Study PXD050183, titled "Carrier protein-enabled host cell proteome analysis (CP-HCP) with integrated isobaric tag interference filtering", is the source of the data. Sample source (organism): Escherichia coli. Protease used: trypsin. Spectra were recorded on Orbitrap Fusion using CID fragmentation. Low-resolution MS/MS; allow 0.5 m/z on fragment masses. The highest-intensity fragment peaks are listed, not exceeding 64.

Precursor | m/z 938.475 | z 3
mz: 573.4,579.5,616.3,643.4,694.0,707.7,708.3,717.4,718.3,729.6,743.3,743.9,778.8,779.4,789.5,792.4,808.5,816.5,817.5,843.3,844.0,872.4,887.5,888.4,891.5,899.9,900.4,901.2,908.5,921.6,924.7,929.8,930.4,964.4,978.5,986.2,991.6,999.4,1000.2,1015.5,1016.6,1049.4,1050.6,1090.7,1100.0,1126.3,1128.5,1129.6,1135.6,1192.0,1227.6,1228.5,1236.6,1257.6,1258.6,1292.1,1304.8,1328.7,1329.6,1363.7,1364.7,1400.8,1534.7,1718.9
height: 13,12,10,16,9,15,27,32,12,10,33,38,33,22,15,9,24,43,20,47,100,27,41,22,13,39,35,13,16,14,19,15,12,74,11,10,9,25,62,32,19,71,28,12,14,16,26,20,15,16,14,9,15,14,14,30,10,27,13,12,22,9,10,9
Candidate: [TMT6plex]-ERQEQQEQEAAELQAVTAIAEGR, probability 90%
Modifications: a TMT 6/10/11-plex tag on the N-terminus
Formula: C113[13C]4H194N35[15N]O44
Matched intensity: 55%
Species: Escherichia coli
Stretches of unproven order: E1-Q5, Q6-E7, Q8-E9, A18-I19, A20-E21, G22-R23
Ions assigned:
  579.5 b7(2+)
  616.3 y6
  643.4 b3 or b8(2+)
  708.3 b9(2+)
  717.4 y7
  718.3 y7 iso1
  743.3 b10(2+)
  778.8 b11(2+)
  816.5 y8
  817.5 y8 iso1
  843.3 b12(2+)
  887.5 y9
  888.4 y9 iso1
  899.9 b13(2+)
  900.4 b5
  964.4 b14(2+)
  999.4 b15(2+)
  1015.5 y10
  1016.6 y10 iso1
  1049.4 b16(2+)
  1090.7 b17-H2O(2+)
  1100.0 b17(2+)
  1126.3 b18-H2O(2+)
  1128.5 y11
  1192.0 b19(2+)
  1257.6 y12 or a8
  1292.1 b21(2+)
  1328.7 y13
  1329.6 y13 iso1